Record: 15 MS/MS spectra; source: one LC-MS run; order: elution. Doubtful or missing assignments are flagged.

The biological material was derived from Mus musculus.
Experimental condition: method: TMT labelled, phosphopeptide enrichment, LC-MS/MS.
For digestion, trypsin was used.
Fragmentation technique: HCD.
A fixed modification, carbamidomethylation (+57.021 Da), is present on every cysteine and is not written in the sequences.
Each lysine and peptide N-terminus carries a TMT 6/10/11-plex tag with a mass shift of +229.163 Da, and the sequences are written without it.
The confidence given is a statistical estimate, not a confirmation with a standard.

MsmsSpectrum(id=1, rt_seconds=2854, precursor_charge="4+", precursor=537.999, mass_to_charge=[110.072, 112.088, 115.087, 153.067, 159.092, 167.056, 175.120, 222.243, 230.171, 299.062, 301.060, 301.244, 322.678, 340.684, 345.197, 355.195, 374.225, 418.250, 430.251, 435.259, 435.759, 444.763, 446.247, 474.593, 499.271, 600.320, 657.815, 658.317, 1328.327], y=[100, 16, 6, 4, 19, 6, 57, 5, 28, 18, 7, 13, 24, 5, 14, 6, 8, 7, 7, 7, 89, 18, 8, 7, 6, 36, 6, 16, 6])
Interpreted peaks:
- 110.072: imm H
- 112.088: imm R-NH3
- 159.092: imm W
- 175.120: y1
- 230.171: intact tag
- 322.678: y5++
- 345.197: b1
- 418.250: a2
- 446.247: b2
- 600.320: b4
- 657.815: y12-H3PO4++
Suggested sequence: DTPGHGSGWAET[+79.9663]PRTDR - fair; or DTPGHGS[+79.9663]GWAETPRTDR - speculative
The fragments leave the site open.
Source protein: Splicing factor 3B subunit 1 (Sf3b1, Q99NB9)
Residues: 302-318
Species: Mus musculus

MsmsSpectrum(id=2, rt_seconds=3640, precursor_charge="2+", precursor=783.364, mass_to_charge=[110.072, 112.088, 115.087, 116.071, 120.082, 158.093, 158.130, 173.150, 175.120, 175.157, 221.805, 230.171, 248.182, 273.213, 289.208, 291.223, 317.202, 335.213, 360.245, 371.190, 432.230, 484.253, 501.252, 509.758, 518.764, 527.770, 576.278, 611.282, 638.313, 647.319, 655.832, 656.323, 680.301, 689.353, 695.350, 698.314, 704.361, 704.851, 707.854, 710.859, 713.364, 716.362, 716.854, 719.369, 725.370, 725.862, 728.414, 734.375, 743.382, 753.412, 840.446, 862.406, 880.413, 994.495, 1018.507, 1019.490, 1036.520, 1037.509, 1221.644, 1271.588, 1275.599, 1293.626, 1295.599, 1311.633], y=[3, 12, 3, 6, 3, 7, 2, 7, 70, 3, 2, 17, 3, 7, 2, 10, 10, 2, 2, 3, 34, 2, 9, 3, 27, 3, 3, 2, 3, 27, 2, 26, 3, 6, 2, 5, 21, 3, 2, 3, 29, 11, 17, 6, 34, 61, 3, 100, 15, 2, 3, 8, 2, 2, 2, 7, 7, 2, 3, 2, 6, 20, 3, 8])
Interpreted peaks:
- 112.088: imm R-NH3
- 120.082: imm F
- 158.093: y1-NH3
- 175.120: y1
- 230.171: intact tag
- 289.208: a1
- 317.202: b1
- 432.230: b2
- 484.253: y8++
- 501.252: b3-H3PO4
- 518.764: y9-H3PO4++
- 576.278: y10-H3PO4++
- 611.282: y5
- 647.319: b10-H3PO4++
- 680.301: y6-H2O
- 698.314: y6
- 734.375: parent-H3PO4++
- 1036.520: y9-H3PO4
- 1293.626: b10-H3PO4
Suggested sequence: SDS[+79.9663]LRSFSSDR - firm
Formula: C58[13C]4H102N18[15N]O26P
Source protein: Ankyrin-2 (Ank2, Q8C8R3)
Residues: 896-906
Species: Mus musculus

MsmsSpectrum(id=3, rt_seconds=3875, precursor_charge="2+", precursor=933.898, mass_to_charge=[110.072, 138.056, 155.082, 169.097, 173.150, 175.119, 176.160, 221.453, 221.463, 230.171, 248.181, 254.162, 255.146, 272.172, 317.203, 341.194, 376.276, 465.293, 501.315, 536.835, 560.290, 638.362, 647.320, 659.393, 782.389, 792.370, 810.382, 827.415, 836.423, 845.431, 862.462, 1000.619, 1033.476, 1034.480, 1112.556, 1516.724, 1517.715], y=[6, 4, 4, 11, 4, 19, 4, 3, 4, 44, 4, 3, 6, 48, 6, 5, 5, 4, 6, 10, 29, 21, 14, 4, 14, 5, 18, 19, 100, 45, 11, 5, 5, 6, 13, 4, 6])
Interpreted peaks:
- 175.119: y1
- 230.171: intact tag
- 254.162: y2-H2O
- 255.146: y2-NH3
- 272.172: y2
- 317.203: b1
- 341.194: y3-H3PO4
- 560.290: b3
- 638.362: y6-H3PO4
- 647.320: b4
- 782.389: a5
- 792.370: b5-H2O
- 810.382: b5
- 1033.476: b8-H3PO4
- 1034.480: b8-H3PO4 isotope
Suggested sequence: SQDSYPGS[+79.9663]PSLS[+79.9663]PR - firm
Formula: C70[13C]4H118N19[15N]O32P2
Source protein: Ran-binding protein 10 (Ranbp10, Q6VN19)
Residues: 358-371
Species: Mus musculus

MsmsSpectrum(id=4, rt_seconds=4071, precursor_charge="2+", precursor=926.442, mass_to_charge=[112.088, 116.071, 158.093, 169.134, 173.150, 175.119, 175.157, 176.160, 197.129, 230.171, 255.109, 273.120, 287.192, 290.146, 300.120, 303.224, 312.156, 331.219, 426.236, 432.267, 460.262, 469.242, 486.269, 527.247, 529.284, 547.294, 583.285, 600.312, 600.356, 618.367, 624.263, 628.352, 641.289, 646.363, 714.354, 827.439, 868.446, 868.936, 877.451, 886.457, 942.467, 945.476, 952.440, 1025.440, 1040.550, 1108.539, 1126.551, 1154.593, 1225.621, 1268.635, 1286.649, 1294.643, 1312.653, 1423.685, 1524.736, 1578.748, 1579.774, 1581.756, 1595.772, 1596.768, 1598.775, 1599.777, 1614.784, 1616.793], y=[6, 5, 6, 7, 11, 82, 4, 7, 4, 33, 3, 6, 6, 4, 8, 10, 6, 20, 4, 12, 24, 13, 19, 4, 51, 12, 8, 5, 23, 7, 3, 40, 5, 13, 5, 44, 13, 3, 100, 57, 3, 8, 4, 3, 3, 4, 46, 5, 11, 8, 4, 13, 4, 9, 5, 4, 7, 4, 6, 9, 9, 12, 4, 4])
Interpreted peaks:
- 112.088: imm R-NH3
- 158.093: y1-NH3
- 169.134: VP-CO internal
- 175.119: y1
- 197.129: VP internal
- 230.171: intact tag
- 273.120: y2-NH3
- 290.146: y2
- 300.120: PSD internal
- 303.224: a1
- 312.156: PVD internal
- 331.219: b1
- 432.267: a2
- 460.262: b2
- 469.242: y4-NH3
- 486.269: y4
- 527.247: PSDIN internal
- 529.284: b3-H3PO4
- 583.285: y5-NH3
- 600.312: y5
- 628.352: b4-H3PO4
- 641.289: PSDINN internal
- 714.354: y6
- 827.439: y7
- 877.451: parent-H3PO4++
- 942.467: y8
- 1025.440: b7
- 1040.550: b8-H3PO4
- 1108.539: y10-H2O
- 1126.551: y10
- 1154.593: b9-H3PO4
- 1225.621: y11
- 1268.635: b10-H3PO4
- 1294.643: y12-H3PO4
- 1423.685: y13-H3PO4
- 1579.774: b13-H3PO4
Suggested sequence: TES[+79.9663]VPSDINNPVDR - fair; or TESVPS[+79.9663]DINNPVDR - speculative
The fragments leave the site open.
Source protein: Kinase suppressor of Ras 1 (Ksr1, Q61097)
Residues: 390-403
Species: Mus musculus

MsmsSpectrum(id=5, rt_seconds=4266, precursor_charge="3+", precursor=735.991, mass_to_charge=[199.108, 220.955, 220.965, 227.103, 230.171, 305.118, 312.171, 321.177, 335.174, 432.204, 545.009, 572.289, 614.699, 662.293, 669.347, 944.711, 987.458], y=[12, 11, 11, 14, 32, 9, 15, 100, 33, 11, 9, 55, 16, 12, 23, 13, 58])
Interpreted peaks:
- 230.171: intact tag
- 432.204: y3
- 572.289: b4-H3PO4
- 662.293: y5
- 669.347: b5-H3PO4
- 987.458: y8
Suggested sequence: SEGS[+79.9663]PPPEEPEVTECPR - fair; or S[+79.9663]EGSPPPEEPEVTECPR - speculative
The fragments leave the site open.
Source protein: Signal-induced proliferation-associated 1-like protein 2 (Sipa1l2, Q80TE4)
Residues: 1403-1419
Species: Mus musculus

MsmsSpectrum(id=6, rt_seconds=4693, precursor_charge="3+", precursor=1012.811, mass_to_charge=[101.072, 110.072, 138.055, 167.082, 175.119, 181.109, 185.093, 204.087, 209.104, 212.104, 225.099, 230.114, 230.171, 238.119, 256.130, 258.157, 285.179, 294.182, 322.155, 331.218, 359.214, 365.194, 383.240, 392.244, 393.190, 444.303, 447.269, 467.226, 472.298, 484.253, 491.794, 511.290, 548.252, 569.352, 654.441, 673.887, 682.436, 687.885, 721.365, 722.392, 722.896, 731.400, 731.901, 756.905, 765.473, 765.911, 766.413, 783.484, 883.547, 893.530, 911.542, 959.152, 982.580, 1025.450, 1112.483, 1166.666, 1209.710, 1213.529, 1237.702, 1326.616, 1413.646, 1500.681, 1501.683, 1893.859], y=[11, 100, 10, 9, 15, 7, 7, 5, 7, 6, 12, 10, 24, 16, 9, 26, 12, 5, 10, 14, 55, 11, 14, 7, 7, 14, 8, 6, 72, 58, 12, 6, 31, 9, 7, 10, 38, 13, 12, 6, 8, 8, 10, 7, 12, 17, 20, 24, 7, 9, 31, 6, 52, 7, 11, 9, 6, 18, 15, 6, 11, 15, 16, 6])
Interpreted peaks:
- 101.072: imm Q
- 110.072: imm H
- 167.082: PS-H2O internal
- 175.119: y1
- 181.109: AH-CO internal
- 185.093: PS internal
- 209.104: AH internal
- 212.104: TQ-H2O internal
- 225.099: HS internal
- 230.114: TQ internal
- 230.171: intact tag
- 238.119: APS-H2O internal
- 256.130: APS internal
- 258.157: y2-CH4SO
- 322.155: y2
- 331.218: a1
- 359.214: b1
- 393.190: y7-H2O++
- 444.303: a2
- 472.298: b2
- 484.253: y4-CH4SO
- 511.290: PLTQA internal
- 548.252: y4
- 569.352: b3
- 654.441: a4
- 682.436: b4
- 687.885: b11++
- 722.392: b12-H2O++
- 722.896: b12-H2O++ isotope
- 731.400: b12++
- 731.901: b12++ isotope
- 765.473: b5-H2O
- 765.911: b13-H3PO4++
- 766.413: b13-H3PO4++ isotope
- 783.484: b5
- 883.547: a6
- 893.530: b6-H2O
- 911.542: b6
- 982.580: b7
- 1166.666: b9
- 1209.710: a10
- 1237.702: b10
Suggested sequence: ELPLTQAPSAHSS[+79.9663]ITSGSCPGTPEM[+15.9949]R - tentative; or ELPLTQAPSAHS[+79.9663]SITSGSCPGTPEM[+15.9949]R - speculative; or ELPLTQAPSAHSSITSGSCPGT[+79.9663]PEM[+15.9949]R - speculative; or ELPLTQAPSAHSSITS[+79.9663]GSCPGTPEM[+15.9949]R - speculative
The fragments leave the site open.
Source protein: Protein TANC2 (Tanc2, A2A690)
Residues: 413-438
Species: Mus musculus

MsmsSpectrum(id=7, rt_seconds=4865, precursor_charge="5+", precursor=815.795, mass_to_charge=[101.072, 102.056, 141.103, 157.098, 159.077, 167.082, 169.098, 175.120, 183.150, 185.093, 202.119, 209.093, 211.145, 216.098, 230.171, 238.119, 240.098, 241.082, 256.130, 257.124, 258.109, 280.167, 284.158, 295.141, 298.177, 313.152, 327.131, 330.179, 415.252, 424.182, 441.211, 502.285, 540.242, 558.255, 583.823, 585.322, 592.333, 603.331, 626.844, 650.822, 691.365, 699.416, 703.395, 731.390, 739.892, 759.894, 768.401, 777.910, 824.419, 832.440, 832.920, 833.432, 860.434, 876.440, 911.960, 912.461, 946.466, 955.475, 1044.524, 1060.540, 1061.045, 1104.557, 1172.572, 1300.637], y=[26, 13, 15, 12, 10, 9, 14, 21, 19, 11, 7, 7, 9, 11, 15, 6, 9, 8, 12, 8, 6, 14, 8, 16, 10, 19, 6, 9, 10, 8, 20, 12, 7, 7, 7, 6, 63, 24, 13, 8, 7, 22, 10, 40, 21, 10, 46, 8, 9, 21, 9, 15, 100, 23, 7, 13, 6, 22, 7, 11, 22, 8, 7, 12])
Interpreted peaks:
- 101.072: imm Q
- 102.056: imm E
- 141.103: PA-CO internal
- 157.098: PS-CO internal
- 159.077: AS internal
- 167.082: PS-H2O internal
- 169.098: PA internal
- 175.120: y1
- 183.150: PL-CO internal
- 185.093: PS internal
- 211.145: PL internal
- 216.098: SQ internal
- 230.171: intact tag
- 238.119: PAS-H2O internal
- 240.098: QE-H2O internal
- 256.130: PAS internal
- 257.124: QQ internal
- 258.109: QE internal
- 280.167: SPL-H2O internal
- 295.141: PSQ-H2O internal
- 298.177: SPL internal
- 313.152: PSQ internal
- 415.252: b2
- 441.211: PSQQ internal
- 502.285: b3
- 583.823: y12-NH3++
- 585.322: b4-H2O
- 592.333: y12++
- 603.331: b4
- 626.844: y13-H3PO4++
- 691.365: y14-H3PO4++
- 699.416: y7
- 703.395: a5
- 731.390: b5
- 739.892: y15-H3PO4++
- 768.401: y16-H3PO4++
- 832.440: a6
- 832.920: y17-H3PO4++
- 860.434: b6
- 876.440: y18-H3PO4++
- 911.960: y19-H3PO4++
- 912.461: y19-H3PO4++ isotope
- 955.475: y20-H3PO4++
- 1044.524: b8
- 1060.540: y22-H3PO4++
- 1061.045: y22-H3PO4++ isotope
- 1172.572: b9
- 1300.637: b10
Suggested sequence: ANSTQEPSQQPASSGASPLSASEGPES[+79.9663]PGSSRPSVAGLR - firm
Formula: C161[13C]4H270N50[15N]O67P
Source protein: PDZ and LIM domain protein 5 (Pdlim5, Q8CI51)
Residues: 306-344
Species: Mus musculus

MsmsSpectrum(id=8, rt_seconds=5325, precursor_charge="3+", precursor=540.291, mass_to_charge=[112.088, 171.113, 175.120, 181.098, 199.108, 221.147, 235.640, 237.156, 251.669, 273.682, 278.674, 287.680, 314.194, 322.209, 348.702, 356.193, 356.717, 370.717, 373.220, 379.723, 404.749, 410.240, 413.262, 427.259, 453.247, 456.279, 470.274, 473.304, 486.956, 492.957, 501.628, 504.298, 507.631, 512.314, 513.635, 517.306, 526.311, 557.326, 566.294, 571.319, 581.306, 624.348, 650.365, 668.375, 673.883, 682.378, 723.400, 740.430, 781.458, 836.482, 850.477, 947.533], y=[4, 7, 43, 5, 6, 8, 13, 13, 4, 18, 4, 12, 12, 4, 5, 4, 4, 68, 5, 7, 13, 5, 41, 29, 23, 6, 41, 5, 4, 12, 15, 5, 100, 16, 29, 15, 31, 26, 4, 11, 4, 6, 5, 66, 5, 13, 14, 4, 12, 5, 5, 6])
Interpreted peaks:
- 112.088: imm R-NH3
- 171.113: TP-CO internal
- 175.120: y1
- 181.098: TP-H2O internal
- 199.108: TP internal
- 235.640: y4++
- 237.156: b2++
- 278.674: b3-H2O++
- 287.680: b3++
- 356.193: y3-NH3
- 370.717: b5-H3PO4++
- 373.220: y3
- 427.259: b6-H3PO4++
- 453.247: y4-NH3
- 456.279: b2-NH3
- 470.274: y4
- 473.304: b2
- 507.631: parent-H3PO4+++
- 526.311: b8-H3PO4++
- 557.326: b3-NH3
- 566.294: b8-H2O++
- 571.319: y5
- 650.365: y6-H2O
- 668.375: y6
- 673.883: b11-H3PO4++
- 740.430: b5-H3PO4
- 781.458: y7
- 850.477: y8-H3PO4
- 947.533: y9-H3PO4
Suggested sequence: SRTPS[+79.9663]LPTPPTR - firm
Formula: C64[13C]4H117N19[15N]O23P
Source protein: Microtubule-associated protein tau (Mapt, P10637)
Residues: 502-513
Species: Mus musculus

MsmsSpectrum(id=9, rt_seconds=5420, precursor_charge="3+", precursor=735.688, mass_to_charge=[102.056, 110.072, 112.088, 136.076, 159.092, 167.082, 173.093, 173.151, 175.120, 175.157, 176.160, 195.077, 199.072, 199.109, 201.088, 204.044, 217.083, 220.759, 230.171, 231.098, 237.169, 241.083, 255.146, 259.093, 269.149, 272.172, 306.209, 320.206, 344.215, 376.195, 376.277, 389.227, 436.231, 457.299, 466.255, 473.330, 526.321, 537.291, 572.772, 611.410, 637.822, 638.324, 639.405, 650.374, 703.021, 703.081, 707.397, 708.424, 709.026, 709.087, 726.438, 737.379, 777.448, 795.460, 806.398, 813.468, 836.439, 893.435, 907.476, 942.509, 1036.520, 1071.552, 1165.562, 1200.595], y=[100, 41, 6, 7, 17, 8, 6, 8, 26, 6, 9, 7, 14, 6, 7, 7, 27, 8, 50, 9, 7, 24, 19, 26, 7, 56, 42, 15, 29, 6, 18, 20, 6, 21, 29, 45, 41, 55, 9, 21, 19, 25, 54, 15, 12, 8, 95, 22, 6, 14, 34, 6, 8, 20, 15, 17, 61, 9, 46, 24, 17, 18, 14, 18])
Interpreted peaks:
- 102.056: imm E
- 110.072: imm H
- 112.088: imm R-NH3
- 173.093: EA-CO internal
- 175.120: y1
- 199.072: SE-H2O internal
- 201.088: EA internal
- 217.083: SE internal
- 230.171: intact tag
- 231.098: EE-CO internal
- 241.083: EE-H2O internal
- 255.146: y2-NH3
- 259.093: EE internal
- 269.149: y5++
- 272.172: y2
- 344.215: b1
- 457.299: b2
- 466.255: y4
- 526.321: b3-H3PO4
- 537.291: y5
- 639.405: b4-H3PO4
- 650.374: y6
- 703.021: parent-H3PO4+++
- 707.397: y7
- 726.438: b5-H3PO4
- 737.379: b4
- 806.398: b5-H2O
- 813.468: b6-H3PO4
- 836.439: y8
- 893.435: b6-H2O
- 907.476: y9
- 942.509: b7-H3PO4
- 1036.520: y10
- 1071.552: b8-H3PO4
- 1165.562: y11
- 1200.595: b9-H3PO4
Suggested sequence: NIS[+79.9663]LSSEEEAEGLAGHPR - firm
Formula: C86[13C]4H147N25[15N]O36P
Source protein: Rab-like protein 6 (Rabl6, Q5U3K5)
Residues: 478-495
Species: Mus musculus

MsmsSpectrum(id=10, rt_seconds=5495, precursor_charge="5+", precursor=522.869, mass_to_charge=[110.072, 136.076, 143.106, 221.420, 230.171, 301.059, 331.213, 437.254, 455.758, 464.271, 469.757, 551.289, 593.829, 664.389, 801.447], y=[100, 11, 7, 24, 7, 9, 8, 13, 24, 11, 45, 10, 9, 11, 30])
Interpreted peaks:
- 110.072: imm H
- 136.076: imm Y
- 230.171: intact tag
- 331.213: y3++
- 437.254: y5++
- 464.271: b2
- 469.757: b6++
- 551.289: b7++
- 664.389: b4
- 801.447: b5
Suggested sequence: FSVTHHYLVQES[+79.9663]PDKER - good
Formula: C108[13C]8H179N28[15N]2O36P
Source protein: Rab3 GTPase-activating protein catalytic subunit (Rab3gap1, Q80UJ7)
Residues: 72-88
Species: Mus musculus

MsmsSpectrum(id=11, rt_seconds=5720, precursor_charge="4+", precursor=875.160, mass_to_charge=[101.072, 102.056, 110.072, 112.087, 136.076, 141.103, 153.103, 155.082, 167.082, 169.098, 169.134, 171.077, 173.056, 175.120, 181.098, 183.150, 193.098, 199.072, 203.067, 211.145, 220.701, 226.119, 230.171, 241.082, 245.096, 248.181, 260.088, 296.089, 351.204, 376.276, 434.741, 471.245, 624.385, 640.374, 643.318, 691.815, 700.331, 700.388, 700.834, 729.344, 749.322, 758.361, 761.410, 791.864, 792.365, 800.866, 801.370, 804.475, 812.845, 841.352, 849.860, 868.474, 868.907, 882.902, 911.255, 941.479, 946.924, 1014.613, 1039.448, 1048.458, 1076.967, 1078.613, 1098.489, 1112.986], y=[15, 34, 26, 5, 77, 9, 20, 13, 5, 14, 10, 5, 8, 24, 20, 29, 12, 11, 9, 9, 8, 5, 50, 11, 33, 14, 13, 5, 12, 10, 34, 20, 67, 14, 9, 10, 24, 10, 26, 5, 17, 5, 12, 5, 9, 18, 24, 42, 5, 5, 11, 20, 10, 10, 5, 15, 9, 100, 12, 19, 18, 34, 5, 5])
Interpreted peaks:
- 101.072: imm Q
- 102.056: imm E
- 112.087: imm R-NH3
- 136.076: imm Y
- 175.120: y1
- 230.171: intact tag
- 260.088: DGS internal
- 351.204: PGPV internal
- 434.741: y8++
- 471.245: b6-H3PO4++
- 624.385: y6
- 640.374: b4-H3PO4
- 691.815: b9++
- 700.331: b10-H3PO4++
- 700.834: b10-H3PO4++ isotope
- 749.322: b10++
- 800.866: b13-H3PO4++
- 801.370: b13-H3PO4++ isotope
- 804.475: y8-CH4SO
- 841.352: b13-NH3++
- 849.860: b13++
- 868.474: y8
- 941.479: b6-H3PO4
- 946.924: b15-H3PO4++
- 1014.613: y10-CH4SO
- 1078.613: y10
Suggested sequence: QRGS[+79.9663]WDSQQDGSGYESDGAVPLPM[+15.9949]PGPVVR - good
Formula: C143[13C]4H227N41[15N]O53PS
Source protein: Rho GTPase-activating protein 39 (Arhgap39, P59281)
Residues: 565-594
Species: Mus musculus

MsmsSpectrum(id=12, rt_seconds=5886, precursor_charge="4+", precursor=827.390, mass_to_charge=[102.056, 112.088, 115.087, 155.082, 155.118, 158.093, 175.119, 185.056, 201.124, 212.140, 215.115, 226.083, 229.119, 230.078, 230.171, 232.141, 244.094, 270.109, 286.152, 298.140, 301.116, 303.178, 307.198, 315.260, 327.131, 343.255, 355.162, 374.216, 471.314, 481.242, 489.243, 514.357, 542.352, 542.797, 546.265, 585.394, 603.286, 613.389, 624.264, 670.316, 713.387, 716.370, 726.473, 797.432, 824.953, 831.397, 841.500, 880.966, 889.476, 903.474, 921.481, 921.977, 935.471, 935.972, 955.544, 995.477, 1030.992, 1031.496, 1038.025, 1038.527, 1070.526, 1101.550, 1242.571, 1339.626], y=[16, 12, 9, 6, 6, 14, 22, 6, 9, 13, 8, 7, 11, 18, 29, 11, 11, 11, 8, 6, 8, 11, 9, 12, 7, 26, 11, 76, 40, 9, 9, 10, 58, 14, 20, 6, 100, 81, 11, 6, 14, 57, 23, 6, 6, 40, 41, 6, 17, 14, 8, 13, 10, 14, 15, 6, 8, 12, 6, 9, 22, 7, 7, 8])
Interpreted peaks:
- 102.056: imm E
- 112.088: imm R-NH3
- 158.093: y1-NH3
- 175.119: y1
- 230.171: intact tag
- 315.260: a1
- 343.255: b1
- 471.314: b2
- 514.357: a3
- 542.352: b3
- 585.394: a4
- 613.389: b4
- 1031.496: y9-H3PO4
Suggested sequence: LQAAESLCSAQHSHVIESSDLS[+79.9663]EETIR - speculative; or LQAAESLCSAQHSHVIESSDLSEET[+79.9663]IR - speculative; or LQAAES[+79.9663]LCSAQHSHVIESSDLSEETIR - speculative; or LQAAESLCSAQHSHVIESS[+79.9663]DLSEETIR - speculative
The fragments leave the site open.

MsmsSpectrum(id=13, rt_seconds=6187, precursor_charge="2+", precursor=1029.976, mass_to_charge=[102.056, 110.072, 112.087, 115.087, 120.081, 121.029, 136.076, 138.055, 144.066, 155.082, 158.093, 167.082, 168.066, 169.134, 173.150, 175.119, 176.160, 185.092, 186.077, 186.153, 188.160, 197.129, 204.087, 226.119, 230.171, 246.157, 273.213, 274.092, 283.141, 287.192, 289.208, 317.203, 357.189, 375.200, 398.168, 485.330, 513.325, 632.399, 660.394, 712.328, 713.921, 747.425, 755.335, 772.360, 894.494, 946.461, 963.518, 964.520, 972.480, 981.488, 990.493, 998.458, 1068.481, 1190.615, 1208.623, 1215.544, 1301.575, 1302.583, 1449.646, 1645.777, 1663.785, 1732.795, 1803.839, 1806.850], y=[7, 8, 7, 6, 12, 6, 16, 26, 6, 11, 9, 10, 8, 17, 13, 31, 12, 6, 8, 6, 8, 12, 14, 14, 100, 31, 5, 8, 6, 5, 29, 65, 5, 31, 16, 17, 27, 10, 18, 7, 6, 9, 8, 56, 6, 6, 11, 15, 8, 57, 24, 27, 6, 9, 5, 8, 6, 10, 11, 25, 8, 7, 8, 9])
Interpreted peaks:
- 102.056: imm E
- 112.087: imm R-NH3
- 120.081: imm F
- 158.093: y1-NH3
- 175.119: y1
- 226.119: PGA internal
- 230.171: intact tag
- 246.157: y2
- 283.141: PGAG internal
- 289.208: a1
- 317.203: b1
- 357.189: y3-H2O
- 375.200: y3
- 398.168: PGAGD internal
- 485.330: a3
- 513.325: b3
- 632.399: a4
- 660.394: b4
- 747.425: b5
- 755.335: y8-NH3
- 772.360: y8
- 894.494: b6
- 963.518: b7-H3PO4
- 998.458: y10
- 1301.575: y13-H3PO4
Suggested sequence: SPVFSFS[+79.9663]PEPGAGDEAR - firm
Formula: C85[13C]4H133N21[15N]O32P
Source protein: Serine/threonine-protein kinase BRSK1 (Brsk1, Q5RJI5)
Residues: 450-466
Species: Mus musculus

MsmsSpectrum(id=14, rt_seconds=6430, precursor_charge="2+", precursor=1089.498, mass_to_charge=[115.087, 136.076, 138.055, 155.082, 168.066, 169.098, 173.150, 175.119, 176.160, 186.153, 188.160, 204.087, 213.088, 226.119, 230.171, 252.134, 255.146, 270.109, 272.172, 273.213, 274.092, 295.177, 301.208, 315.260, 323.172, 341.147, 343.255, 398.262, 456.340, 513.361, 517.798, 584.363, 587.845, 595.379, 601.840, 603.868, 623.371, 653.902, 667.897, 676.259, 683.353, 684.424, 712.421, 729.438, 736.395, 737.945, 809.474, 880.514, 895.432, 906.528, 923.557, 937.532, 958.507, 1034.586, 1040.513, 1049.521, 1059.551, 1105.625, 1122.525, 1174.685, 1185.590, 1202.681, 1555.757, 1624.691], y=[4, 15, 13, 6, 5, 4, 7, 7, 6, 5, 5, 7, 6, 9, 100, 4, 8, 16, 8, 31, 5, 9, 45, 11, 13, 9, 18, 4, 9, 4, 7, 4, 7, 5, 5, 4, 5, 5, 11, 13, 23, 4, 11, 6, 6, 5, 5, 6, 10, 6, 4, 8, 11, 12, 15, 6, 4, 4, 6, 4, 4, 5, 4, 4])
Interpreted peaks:
- 136.076: imm Y
- 175.119: y1
- 230.171: intact tag
- 255.146: y2-NH3
- 272.172: y2
- 315.260: a1
- 343.255: b1
- 456.340: b2
- 513.361: b3
- 683.353: y5
- 729.438: b5
- 895.432: y7
- 958.507: b7
- 1040.513: parent-H3PO4++
- 1059.551: b8
- 1122.525: y10-H3PO4
- 1185.590: b10-H3PO4
Suggested sequence: LLGSENDTGS[+79.9663]PDFYTPR - firm
Formula: C89[13C]4H142N22[15N]O35P
Source protein: FERM domain-containing protein 4A (Frmd4a, Q8BIE6)
Residues: 703-719
Species: Mus musculus

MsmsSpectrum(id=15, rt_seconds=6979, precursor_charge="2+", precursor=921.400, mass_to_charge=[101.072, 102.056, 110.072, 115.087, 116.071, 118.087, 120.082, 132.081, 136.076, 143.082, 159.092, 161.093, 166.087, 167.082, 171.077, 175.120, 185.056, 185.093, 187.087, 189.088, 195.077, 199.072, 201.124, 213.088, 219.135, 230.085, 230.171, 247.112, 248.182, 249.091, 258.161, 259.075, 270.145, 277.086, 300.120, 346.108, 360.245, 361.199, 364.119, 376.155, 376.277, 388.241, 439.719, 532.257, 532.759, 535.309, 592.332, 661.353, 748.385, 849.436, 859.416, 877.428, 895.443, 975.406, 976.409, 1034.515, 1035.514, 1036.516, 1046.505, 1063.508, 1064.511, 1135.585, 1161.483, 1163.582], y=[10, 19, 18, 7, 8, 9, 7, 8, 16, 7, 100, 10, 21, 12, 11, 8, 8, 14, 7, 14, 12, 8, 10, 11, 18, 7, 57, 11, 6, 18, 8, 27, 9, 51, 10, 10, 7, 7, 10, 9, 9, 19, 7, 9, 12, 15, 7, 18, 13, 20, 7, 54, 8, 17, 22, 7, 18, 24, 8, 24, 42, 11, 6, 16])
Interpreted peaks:
- 102.056: imm E
- 118.087: y1
- 120.082: imm F
- 159.092: imm W
- 201.124: y2-H2O
- 219.135: y2
- 230.171: intact tag
- 346.108: M[+15.9949]ES-H2O internal
- 360.245: a2
- 364.119: M[+15.9949]ES internal
- 376.155: VM[+15.9949]E internal
- 388.241: b2
- 535.309: b3
- 592.332: b4
- 661.353: b5-H3PO4
- 748.385: b6-H3PO4
- 877.428: b7-H3PO4
- 975.406: b7
- 1063.508: b8-H3PO4
- 1161.483: b8
Suggested sequence: GTFGS[+79.9663]SEWVM[+15.9949]ESTV - fair; or GTFGSS[+79.9663]EWVM[+15.9949]ESTV - speculative
The fragments leave the site open.
Source protein: Leucine-rich repeat and fibronectin type-III domain-containing protein 2 (Lrfn2, Q80TG9)
Residues: 775-788
Species: Mus musculus